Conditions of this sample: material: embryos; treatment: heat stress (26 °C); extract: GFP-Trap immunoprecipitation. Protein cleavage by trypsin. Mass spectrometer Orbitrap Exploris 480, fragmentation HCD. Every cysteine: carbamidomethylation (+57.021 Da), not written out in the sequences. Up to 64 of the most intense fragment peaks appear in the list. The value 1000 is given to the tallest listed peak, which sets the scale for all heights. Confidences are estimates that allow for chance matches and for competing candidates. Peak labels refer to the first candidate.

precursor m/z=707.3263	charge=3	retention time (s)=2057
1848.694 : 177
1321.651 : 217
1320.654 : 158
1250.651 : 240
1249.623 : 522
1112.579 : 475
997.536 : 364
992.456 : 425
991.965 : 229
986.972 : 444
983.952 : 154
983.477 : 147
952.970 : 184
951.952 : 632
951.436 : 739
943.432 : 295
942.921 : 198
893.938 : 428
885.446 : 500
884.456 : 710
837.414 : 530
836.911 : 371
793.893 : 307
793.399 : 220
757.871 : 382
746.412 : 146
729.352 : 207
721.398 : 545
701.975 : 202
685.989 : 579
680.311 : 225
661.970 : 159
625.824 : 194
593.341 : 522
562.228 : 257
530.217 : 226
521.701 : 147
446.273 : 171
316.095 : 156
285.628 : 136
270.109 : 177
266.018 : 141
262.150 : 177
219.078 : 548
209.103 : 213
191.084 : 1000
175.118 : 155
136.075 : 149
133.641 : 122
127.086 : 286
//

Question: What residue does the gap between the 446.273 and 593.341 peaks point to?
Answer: Observed difference: 147.068. Matching residue: phenylalanine (F). Residue mass: 147.068.

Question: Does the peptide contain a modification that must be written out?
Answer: Yes, the following: oxidation on M1.

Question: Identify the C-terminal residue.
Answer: Arginine, symbol R.

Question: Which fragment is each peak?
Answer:
- imm(Y), 136.08
- y_1, 175.12
- a_2, 191.08
- internal HA, 209.10
- b_2, 219.08
- y_2, 262.15
- b_3-CH4SO, 270.11
- b_3-H2O, 316.10
- y_4, 446.27
- y_5, 593.34
- precursor-CH4SO+++, 685.99
- y_6, 721.40
- y_13++, 757.87
- y_14++, 793.40
- y_14++ isotope, 793.89
- y_15++, 836.91
- y_15++ isotope, 837.41
- y_7, 884.46
- y_16++, 893.94
- y_17-NH3++, 942.92
- y_17++, 951.44
- y_18++, 986.97
- y_8, 997.54
- y_9, 1112.58
- y_10, 1249.62
- y_11, 1320.65
- y_11 isotope, 1321.65

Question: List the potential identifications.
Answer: M[Oxidation]ADNSAGHAHDIYQFAISR - almost certain

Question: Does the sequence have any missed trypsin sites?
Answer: Missed cleavages: none.

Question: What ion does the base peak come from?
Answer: The peak at m/z 191.084 is assigned to a_2, which represents the first 2 residues (MA), charge 1+, minus CO.